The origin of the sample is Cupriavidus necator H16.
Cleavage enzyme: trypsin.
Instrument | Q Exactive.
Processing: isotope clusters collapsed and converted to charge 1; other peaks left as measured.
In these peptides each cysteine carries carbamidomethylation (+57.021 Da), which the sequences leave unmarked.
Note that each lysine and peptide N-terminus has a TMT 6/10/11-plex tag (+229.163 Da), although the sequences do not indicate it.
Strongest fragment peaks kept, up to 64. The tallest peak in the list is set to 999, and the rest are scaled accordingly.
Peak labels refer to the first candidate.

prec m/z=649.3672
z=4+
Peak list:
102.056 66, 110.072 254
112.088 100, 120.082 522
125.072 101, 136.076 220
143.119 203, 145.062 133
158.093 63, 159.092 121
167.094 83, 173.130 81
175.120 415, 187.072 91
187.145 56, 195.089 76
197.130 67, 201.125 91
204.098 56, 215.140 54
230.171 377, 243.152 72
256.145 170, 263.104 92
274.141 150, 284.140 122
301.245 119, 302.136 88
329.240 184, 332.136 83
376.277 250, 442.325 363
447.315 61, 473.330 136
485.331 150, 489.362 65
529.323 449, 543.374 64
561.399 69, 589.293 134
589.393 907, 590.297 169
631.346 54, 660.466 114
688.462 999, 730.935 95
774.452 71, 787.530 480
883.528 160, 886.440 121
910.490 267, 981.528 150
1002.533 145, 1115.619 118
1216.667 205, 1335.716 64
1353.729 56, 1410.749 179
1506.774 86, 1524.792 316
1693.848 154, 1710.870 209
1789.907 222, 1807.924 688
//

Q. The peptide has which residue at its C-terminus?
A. R (arginine).

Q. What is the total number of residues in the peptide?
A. Residue count: 21.

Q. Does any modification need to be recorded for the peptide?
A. None.

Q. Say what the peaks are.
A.
ion	m/z
immonium H	110.072
immonium R-NH3	112.088
immonium F	120.082
y1-NH3	158.093
immonium W	159.092
internal GH-CO	167.094
y1	175.120
internal TI-CO	187.145
internal GH	195.089
internal VP	197.130
internal TI	215.140
intact tag	230.171
internal PW-CO	256.145
internal PW	284.140
a1	301.245
b1	329.240
b2	442.325
y4	529.323
a3	561.399
b3	589.393
a4	660.466
b4	688.462
b5	787.530
y8-NH3	886.440
y9	1002.533
y10	1115.619
y11	1216.667
y12-H2O	1335.716
y12	1353.729
y13	1410.749
y14-H2O	1506.774
y14	1524.792
y15-NH3	1693.848
y15	1710.870
y16-H2O	1789.907
y16	1807.924

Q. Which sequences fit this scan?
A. VLFVVPWNGHTIVGTTDTPRR (high, 99%)